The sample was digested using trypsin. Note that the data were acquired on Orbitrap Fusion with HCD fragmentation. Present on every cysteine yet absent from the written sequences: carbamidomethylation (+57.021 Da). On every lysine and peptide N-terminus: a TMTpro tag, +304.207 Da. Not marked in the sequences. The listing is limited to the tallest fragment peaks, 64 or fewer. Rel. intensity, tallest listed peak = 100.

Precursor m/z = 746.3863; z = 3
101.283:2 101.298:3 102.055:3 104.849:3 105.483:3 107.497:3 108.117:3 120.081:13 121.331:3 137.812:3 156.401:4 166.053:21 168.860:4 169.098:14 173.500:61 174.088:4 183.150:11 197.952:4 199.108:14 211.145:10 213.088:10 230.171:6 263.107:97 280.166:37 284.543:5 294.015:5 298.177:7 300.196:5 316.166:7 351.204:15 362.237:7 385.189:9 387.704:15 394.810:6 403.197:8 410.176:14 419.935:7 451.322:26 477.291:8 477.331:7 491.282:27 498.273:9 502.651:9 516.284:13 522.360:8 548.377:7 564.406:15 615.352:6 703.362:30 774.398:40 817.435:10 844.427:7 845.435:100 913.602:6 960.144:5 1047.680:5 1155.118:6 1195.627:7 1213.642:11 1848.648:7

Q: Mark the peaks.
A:
ion	m/z
y1	166.053
y2	263.107
y3	410.176
b1	362.237
b2	491.282
b4	703.362
b5	774.398
b6	845.435
b10	1213.642
y2-CH4SO	199.108
b10-H2O	1195.627
a6	817.435
internal AP	169.098
internal PL-CO	183.150
internal PL	211.145
internal PD	213.088
internal PLS-H2O	280.166
internal PLS	298.177
internal SLV	300.196
internal PAF	316.166
internal PAFS	403.197
internal PAFSL	516.284
internal PAFSLV	615.352
immonium E	102.055
immonium F	120.081

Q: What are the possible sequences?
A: GEPDAAPLSAPAFSLVFPM[+15.9949] (high, 98%)

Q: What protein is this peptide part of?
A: Stalled ribosome sensor GCN1 (Gcn1, E9PVA8), residues 966 to 984.

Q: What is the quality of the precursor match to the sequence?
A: From the calculated m/z, 746.3876, an error of -1.8 ppm follows.